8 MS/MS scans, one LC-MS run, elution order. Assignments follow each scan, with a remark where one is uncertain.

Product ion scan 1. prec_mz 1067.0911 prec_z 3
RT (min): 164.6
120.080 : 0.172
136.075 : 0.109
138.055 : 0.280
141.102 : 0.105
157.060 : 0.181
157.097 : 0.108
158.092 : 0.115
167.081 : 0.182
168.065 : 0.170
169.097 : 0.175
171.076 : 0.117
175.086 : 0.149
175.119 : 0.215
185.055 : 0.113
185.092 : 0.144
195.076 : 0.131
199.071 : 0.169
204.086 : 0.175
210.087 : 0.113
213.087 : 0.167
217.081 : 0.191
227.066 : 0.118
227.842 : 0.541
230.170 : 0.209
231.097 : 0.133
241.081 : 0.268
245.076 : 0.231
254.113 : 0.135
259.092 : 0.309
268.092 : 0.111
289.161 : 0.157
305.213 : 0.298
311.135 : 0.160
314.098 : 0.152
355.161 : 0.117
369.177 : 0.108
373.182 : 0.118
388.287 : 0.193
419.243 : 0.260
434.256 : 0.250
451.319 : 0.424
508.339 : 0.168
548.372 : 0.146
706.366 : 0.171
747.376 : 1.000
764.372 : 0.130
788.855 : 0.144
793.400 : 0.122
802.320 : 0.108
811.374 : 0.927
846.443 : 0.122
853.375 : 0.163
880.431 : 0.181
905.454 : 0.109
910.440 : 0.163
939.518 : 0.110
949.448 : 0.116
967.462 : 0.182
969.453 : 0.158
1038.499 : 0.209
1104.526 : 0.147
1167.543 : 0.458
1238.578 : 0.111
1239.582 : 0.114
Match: (tmtpro)-EQGSSSSAEAS(ph)GT(ph)EEEEEVPSFTM(ox)GR with an M+1 precursor
ID confidence: high, 90%
Precursor neutral mass: 3198.251 Da (M+1 peak)
Matched peaks: immonium F at 120.080 | y1-NH3 at 158.092 | y1 at 175.119 | whole tag at 305.213 | b1 at 434.256 | b4 at 706.366 | y7-CH4SO at 747.376 | b5 at 793.400 | y7 at 811.374 | y8-CH4SO at 846.443 | b6 at 880.431 | y8 at 910.440 | b7-H2O at 949.448 | b7 at 967.462 | b8 at 1038.499 | y10-CH4SO at 1104.526 | b9 at 1167.543 | b10 at 1238.578 | b10 M+1 at 1239.582

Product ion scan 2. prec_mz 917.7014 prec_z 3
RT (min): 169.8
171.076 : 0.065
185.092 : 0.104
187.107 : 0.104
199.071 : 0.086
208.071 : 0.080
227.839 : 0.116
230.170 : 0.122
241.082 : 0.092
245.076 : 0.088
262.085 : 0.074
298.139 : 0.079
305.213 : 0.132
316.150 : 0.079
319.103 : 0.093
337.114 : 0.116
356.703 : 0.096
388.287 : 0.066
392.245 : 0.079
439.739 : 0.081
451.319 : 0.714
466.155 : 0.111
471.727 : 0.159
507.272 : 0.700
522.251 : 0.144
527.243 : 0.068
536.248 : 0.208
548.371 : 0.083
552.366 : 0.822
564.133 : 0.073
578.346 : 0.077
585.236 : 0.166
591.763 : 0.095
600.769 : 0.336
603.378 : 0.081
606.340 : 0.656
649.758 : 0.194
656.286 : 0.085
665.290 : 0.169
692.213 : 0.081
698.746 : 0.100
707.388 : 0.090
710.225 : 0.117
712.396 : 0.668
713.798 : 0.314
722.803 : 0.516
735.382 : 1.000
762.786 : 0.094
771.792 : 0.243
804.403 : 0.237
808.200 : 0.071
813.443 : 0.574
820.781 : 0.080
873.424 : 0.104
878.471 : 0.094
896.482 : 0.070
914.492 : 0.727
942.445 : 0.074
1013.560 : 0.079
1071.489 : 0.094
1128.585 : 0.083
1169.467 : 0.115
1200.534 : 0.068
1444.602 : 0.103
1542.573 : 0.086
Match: (tmtpro)-SDVES(ph)S(ph)S(ph)EEEDVTTC(cam)TK(tmtpro)
ID confidence: high, 95%
Precursor neutral mass: 2750.082 Da
Matched peaks: int(ED) at 245.076 | int(TC(cam)) at 262.085 | int(DVT-H2O) at 298.139 | whole tag at 305.213 | int(DVT) at 316.150 | y3^2 at 356.703 | b1 at 392.245 | y1 at 451.319 | b2 at 507.272 | y2 at 552.366 | a3 at 578.346 | b3 at 606.340 | a4 at 707.388 | y3 at 712.396 | b4 at 735.382 | b5-H3PO4 at 804.403 | y4 at 813.443 | y5-H2O at 896.482 | y5 at 914.492 | y6 at 1013.560 | y7 at 1128.585

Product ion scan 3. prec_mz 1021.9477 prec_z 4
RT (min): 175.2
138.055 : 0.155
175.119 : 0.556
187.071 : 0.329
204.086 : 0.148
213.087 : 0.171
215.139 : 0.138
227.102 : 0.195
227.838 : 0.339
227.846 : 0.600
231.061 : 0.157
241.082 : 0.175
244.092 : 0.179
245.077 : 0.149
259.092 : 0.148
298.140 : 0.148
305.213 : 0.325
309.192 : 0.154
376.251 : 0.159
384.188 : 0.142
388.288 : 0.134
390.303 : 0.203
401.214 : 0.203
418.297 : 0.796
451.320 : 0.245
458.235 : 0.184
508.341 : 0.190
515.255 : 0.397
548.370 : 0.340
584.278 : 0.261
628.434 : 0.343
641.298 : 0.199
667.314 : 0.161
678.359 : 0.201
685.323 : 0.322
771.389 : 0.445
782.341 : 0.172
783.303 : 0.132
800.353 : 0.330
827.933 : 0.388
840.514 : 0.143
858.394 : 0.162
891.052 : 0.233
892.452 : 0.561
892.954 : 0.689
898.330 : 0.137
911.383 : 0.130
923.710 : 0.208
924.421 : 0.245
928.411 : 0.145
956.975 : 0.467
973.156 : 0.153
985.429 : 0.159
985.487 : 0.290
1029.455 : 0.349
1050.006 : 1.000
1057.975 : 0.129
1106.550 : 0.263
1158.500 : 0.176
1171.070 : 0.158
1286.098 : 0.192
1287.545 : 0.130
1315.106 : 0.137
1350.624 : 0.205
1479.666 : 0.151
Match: (tmtpro)-LPLPDDREDGELEEGELEDDGAEETQDTS(ph)GGPER with an M+1 precursor
ID confidence: high, 95%
Precursor neutral mass: 4083.762 Da (M+1 peak)
Matched peaks: y1 at 175.119 | int(GE) at 187.071 | int(PD) at 213.087 | int(PE) at 227.102 | int(DD) at 231.061 | int(EE-H2O) at 241.082 | int(QD) at 244.092 | int(ED) at 245.077 | int(EE) at 259.092 | whole tag at 305.213 | y3-NH3 at 384.188 | a1 at 390.303 | y3 at 401.214 | b1 at 418.297 | y4 at 458.235 | y5 at 515.255 | y6-H3PO4 at 584.278 | b3 at 628.434 | b9^2 at 678.359 | y7-H3PO4 at 685.323 | b11^2 at 771.389 | y7 at 783.303 | y8-H3PO4 at 800.353 | b12^2 at 827.933 | b5 at 840.514 | b13^2 at 892.452 | b13^2 M+1 at 892.954 | y8 at 898.330 | y9-H3PO4 at 928.411 | b14^2 at 956.975 | b15^2 at 985.487 | y10-H3PO4 at 1029.455 | b16^2 at 1050.006 | b17^2 at 1106.550 | y11-H3PO4 at 1158.500 | b18^2 at 1171.070 | b20^2 at 1286.098 | y12-H3PO4 at 1287.545

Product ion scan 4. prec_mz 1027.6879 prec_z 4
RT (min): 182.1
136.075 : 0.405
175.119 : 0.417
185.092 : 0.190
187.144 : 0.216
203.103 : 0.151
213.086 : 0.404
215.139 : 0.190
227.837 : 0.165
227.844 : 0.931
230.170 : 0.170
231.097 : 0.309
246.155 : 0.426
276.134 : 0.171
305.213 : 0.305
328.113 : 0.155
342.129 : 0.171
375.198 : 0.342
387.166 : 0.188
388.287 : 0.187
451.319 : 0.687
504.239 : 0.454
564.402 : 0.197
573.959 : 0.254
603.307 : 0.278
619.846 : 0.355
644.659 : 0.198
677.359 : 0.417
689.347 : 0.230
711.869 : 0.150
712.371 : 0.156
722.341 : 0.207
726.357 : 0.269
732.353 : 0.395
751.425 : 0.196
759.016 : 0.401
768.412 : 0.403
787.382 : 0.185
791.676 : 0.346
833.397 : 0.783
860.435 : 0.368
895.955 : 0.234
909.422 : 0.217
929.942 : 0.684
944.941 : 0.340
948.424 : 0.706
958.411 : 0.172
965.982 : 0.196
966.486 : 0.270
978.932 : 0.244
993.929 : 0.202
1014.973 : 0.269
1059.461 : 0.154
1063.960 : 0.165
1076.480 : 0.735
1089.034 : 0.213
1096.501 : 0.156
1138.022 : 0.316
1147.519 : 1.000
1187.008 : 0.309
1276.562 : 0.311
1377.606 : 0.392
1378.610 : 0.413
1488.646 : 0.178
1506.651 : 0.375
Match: (tmtpro)-K(tmtpro)QEEDDS(ph)LS(ph)DAGT(ph)YTIETEAQDTEVEEAR
ID confidence: moderate, 65%
Not ruled out: (tmtpro)-K(tmtpro)QEEDDS(ph)LS(ph)DAGTYT(ph)IETEAQDTEVEEAR (very low, 15%); (tmtpro)-K(tmtpro)QEEDDS(ph)LS(ph)DAGTY(ph)TIETEAQDTEVEEAR (very low, 15%)
Localization is not certain.
Precursor neutral mass: 4106.722 Da
Matched peaks for the leading candidate: immonium Y at 136.075 | y1 at 175.119 | int(TI-CO) at 187.144 | int(ET-CO) at 203.103 | int(ET-H2O) at 213.086 | int(TI) at 215.139 | int(ET) at 231.097 | y2 at 246.155 | whole tag at 305.213 | y3 at 375.198 | y4 at 504.239 | y5 at 603.307 | b5^2 at 619.846 | b6^2 at 677.359 | b7-H3PO4^2 at 711.869 | b7-H3PO4^2 M+1 at 712.371 | y6 at 732.353 | b8-H3PO4^2 at 768.412 | y7 at 833.397 | b10-H3PO4^2 at 909.422 | b11-H3PO4^2 at 944.941 | y8 at 948.424 | b10^2 at 958.411 | b11^2 at 993.929 | y9-NH3 at 1059.461 | b13-H3PO4^2 at 1063.960 | y9 at 1076.480 | y10 at 1147.519 | y11 at 1276.562 | y12 at 1377.606 | y12 M+1 at 1378.610 | y13-H2O at 1488.646 | y13 at 1506.651

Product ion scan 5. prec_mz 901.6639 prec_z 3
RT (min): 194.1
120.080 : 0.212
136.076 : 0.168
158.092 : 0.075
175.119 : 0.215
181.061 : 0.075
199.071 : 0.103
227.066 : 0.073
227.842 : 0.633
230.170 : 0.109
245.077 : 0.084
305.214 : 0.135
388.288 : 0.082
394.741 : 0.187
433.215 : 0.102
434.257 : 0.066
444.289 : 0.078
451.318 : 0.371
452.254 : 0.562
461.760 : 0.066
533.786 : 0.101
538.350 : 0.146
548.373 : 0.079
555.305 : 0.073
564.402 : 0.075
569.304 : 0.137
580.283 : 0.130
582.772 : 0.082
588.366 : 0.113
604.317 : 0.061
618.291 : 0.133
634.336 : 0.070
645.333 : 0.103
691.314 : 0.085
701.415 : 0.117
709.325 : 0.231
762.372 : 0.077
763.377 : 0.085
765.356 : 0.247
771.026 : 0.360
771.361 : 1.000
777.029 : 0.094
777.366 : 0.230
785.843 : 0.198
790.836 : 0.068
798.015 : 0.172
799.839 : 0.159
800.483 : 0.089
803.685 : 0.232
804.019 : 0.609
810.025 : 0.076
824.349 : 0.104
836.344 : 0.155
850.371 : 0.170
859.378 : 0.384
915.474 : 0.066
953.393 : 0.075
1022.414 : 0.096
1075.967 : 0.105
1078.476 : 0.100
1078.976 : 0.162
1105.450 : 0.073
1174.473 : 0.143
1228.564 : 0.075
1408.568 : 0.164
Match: (tmtpro)-RFPT(ph)DYAS(ph)T(ph)S(ph)EDEFGSNR
ID confidence: very high, 99%
Precursor neutral mass: 2701.970 Da
Matched peaks: immonium F at 120.080 | immonium Y at 136.076 | y1-NH3 at 158.092 | y1 at 175.119 | whole tag at 305.214 | b4-H3PO4^2 at 394.741 | y4 at 433.215 | b5-H3PO4^2 at 452.254 | b6-H3PO4^2 at 533.786 | b7-H3PO4^2 at 569.304 | y5 at 580.283 | b6^2 at 582.772 | b7^2 at 618.291 | y6-H2O at 691.314 | y6 at 709.325 | y7 at 824.349 | y8 at 953.393 | y9-H3PO4 at 1022.414

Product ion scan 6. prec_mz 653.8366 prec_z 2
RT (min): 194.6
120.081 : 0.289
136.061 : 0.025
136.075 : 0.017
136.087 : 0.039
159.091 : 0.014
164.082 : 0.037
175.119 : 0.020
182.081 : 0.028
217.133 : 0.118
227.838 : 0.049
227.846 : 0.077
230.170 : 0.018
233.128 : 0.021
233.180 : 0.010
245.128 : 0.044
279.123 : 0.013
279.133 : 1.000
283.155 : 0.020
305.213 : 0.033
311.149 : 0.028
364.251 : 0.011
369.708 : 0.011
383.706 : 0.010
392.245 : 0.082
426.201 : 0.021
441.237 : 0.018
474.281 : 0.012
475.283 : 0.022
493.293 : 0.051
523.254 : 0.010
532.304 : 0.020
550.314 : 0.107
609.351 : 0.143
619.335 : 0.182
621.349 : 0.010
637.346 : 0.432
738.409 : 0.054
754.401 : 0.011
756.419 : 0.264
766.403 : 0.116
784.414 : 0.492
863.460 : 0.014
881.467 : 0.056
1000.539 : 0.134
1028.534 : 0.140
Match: (tmtpro)-STGSFPFPY
ID confidence: very high, 99%
Precursor neutral mass: 1305.659 Da
Matched peaks: immonium F at 120.081 | immonium Y at 136.075 | y1 at 182.081 | int(FP-CO) at 217.133 | int(FP) at 245.128 | y2 at 279.133 | whole tag at 305.213 | a1 at 364.251 | b1 at 392.245 | y3 at 426.201 | b2-H2O at 475.283 | b2 at 493.293 | y4 at 523.254 | b3-H2O at 532.304 | b3 at 550.314 | a4 at 609.351 | b4-H2O at 619.335 | b4 at 637.346 | a5 at 756.419 | b5-H2O at 766.403 | b5 at 784.414 | b6-H2O at 863.460 | b6 at 881.467 | a7 at 1000.539 | b7 at 1028.534

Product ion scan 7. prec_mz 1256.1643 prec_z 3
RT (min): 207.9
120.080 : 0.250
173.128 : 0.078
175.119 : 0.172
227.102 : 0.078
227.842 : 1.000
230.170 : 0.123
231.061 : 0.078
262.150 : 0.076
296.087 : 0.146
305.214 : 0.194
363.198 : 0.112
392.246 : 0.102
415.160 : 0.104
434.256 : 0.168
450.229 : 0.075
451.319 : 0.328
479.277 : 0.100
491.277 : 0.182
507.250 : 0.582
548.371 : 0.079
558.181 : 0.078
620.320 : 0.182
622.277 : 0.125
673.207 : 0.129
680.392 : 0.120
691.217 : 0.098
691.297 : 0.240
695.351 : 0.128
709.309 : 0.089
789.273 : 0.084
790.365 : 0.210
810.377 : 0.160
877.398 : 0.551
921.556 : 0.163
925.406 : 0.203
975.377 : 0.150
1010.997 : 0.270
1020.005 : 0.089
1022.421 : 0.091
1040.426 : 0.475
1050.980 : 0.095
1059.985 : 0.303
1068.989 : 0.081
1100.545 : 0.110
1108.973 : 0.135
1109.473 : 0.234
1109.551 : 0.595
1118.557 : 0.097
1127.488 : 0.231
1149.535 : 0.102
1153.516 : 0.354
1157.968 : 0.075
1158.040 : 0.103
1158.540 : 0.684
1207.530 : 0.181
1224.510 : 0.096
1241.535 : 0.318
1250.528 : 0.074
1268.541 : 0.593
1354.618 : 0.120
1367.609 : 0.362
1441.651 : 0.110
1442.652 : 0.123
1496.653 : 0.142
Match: (tmtpro)-SSSEDDDLDVES(ph)DFDDASINSYSVS(ph)DGSTSR with an M+1 precursor
ID confidence: high, 85%
Not ruled out: (tmtpro)-SSSEDDDLDVESDFDDAS(ph)INSYSVS(ph)DGSTSR with an M+1 precursor (very low, 15%)
Localization is not certain.
Precursor neutral mass: 3765.471 Da (M+1 peak)
Matched peaks for the leading candidate: immonium F at 120.080 | y1 at 175.119 | int(DD) at 231.061 | y2 at 262.150 | whole tag at 305.214 | y3 at 363.198 | b1 at 392.246 | y4 at 450.229 | b2 at 479.277 | y5 at 507.250 | y6 at 622.277 | y7-H3PO4 at 691.297 | b4 at 695.351 | y7 at 789.273 | y8-H3PO4 at 790.365 | b5 at 810.377 | y9-H3PO4 at 877.398 | b6 at 925.406 | y9 at 975.377 | b7-H2O at 1022.421 | b7 at 1040.426 | y11-H3PO4 at 1127.488 | b8 at 1153.516 | y12-H3PO4 at 1241.535 | b9-H2O at 1250.528 | b9 at 1268.541 | y13-H3PO4 at 1354.618 | b10 at 1367.609 | y14-H3PO4 at 1441.651 | y14-H3PO4 M+1 at 1442.652 | b11 at 1496.653

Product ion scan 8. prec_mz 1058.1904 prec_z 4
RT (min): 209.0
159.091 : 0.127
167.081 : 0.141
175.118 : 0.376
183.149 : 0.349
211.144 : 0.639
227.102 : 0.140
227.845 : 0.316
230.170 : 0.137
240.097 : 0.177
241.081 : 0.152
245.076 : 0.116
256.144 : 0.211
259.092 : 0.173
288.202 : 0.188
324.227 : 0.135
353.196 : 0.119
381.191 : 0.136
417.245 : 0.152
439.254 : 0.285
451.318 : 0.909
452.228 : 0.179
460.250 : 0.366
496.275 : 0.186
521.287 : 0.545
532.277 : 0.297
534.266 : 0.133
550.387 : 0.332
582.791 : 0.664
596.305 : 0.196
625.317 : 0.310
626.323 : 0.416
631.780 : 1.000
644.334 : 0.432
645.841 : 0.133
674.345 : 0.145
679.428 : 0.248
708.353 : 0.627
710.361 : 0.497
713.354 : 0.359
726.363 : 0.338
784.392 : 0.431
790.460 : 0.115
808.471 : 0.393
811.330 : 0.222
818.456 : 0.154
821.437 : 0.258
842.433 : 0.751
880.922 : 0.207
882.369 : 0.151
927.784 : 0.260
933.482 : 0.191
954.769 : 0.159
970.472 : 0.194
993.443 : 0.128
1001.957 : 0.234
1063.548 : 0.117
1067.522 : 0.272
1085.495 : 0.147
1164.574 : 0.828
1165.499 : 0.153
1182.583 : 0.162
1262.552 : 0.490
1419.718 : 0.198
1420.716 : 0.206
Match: (tmtpro)-FRENPDQVEPEDGS(ph)DVS(ph)PGPNS(ph)EDS(ph)IEEVK(tmtpro)
ID confidence: moderate, 70%
Not ruled out: other (very low, 30%)
Precursor neutral mass: 4228.732 Da
Matched peaks: y1 at 451.318 | b6^2 at 532.277 | y2 at 550.387 | b7^2 at 596.305 | b8^2 at 645.841 | y3 at 679.428 | b9^2 at 710.361 | y4-H2O at 790.460 | y4 at 808.471 | b12^2 at 880.922 | b6 at 1063.548 | b9 at 1419.718 | b9 M+1 at 1420.716

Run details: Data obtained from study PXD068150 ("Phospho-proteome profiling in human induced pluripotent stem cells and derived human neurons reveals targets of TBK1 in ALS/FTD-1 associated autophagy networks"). Origin (species): Homo sapiens. Sample conditions: method: TMTpro 18-plex, Orbitrap HCD MS2. Digestion protease: trypsin. Note that fragmentation was by HCD.